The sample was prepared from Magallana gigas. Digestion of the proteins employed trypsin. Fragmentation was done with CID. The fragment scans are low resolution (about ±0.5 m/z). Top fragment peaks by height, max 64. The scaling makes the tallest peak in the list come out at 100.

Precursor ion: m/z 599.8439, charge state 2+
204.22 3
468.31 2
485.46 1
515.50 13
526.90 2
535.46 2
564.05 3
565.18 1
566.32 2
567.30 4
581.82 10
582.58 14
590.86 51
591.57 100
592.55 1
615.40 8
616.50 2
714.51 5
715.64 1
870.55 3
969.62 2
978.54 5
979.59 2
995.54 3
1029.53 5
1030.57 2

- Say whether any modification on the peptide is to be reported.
  No, there is none to report.

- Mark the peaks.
  y2: 204.22
y6: 615.40
y7: 714.51
y9: 870.55
b10: 995.54
b5-NH3: 468.31
b6-NH3: 567.30
b10-NH3: 978.54
parent-H2O++: 590.86
y6 iso1: 616.50
y7 iso1: 715.64
b10-NH3 iso1: 979.59

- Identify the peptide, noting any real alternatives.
  QTVGVVPAKDGK
Match confidence: 0.99